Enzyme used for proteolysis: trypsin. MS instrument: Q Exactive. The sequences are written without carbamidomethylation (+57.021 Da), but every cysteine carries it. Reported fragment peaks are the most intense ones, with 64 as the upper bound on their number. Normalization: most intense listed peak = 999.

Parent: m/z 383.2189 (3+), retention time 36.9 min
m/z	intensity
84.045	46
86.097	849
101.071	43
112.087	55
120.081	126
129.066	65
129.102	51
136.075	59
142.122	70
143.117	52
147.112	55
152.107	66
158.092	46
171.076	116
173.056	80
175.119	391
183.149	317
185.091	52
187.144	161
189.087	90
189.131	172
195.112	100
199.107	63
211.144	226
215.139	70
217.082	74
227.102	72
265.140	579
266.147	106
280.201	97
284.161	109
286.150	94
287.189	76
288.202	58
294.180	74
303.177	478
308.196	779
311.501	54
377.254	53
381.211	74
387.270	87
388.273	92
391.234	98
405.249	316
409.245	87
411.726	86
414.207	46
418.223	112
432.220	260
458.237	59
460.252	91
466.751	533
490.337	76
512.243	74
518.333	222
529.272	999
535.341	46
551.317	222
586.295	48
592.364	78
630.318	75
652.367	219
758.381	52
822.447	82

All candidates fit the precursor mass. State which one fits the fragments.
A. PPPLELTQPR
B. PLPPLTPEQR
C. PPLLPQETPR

The answer is B, PLPPLTPEQR. Matching the b and y ions to the spectrum gives 3 for A, 10 for B and 5 for C.

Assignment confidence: 99%
Assigned peaks:
529.27	y4
86.10	L/I immonium
308.20	b3
265.14	y4++
303.18	y2
175.12	y1
183.15	a2
405.25	b4
432.22	y3
211.14	b2
518.33	b5
187.14	int(LT-CO)
195.11	int(PP)
280.20	a3
286.15	y2-NH3
460.25	y8-H2O++
409.25	int(PPLT)
411.73	y7-H2O++
822.45	y7-H2O
490.34	a5
630.32	y5
512.24	y4-NH3
227.10	int(PE)
215.14	int(LT)
199.11	int(TP)
112.09	R-NH3 immonium
377.25	a4
414.21	y3-H2O
158.09	y1-NH3
84.05	E-H2O immonium
101.07	Q immonium